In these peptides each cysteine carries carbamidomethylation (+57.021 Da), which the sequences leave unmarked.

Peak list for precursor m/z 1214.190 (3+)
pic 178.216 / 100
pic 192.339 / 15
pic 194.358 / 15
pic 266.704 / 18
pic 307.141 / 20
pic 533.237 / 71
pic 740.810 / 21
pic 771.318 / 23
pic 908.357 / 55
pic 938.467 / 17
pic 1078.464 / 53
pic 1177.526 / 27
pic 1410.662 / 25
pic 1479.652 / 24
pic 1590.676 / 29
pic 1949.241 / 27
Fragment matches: 307.141 is y2 +CK, 533.237 is y4 +PE, 908.357 is y7 +SCQ, 1078.464 is y9 +GI, 1177.526 is y10 +V, 1479.652 is y13 +TNS, 1590.676 is y14-H2O
Potential peptides:
1. DQMVGSHMDLVDTCVGTSVETNSVGISCQPECK [uncertain, 60%]
2. another sequence or form [uncertain, 40%]

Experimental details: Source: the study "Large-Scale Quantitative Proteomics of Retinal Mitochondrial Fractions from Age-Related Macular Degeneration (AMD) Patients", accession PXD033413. Sample organism: Homo sapiens. Sample details: material: retinal pigment epithelium, organelle-enriched fraction; clinical group: early AMD (Minnesota Grading System stage 2). The digest was prepared with trypsin. The peptides were measured on Orbitrap Fusion Lumos.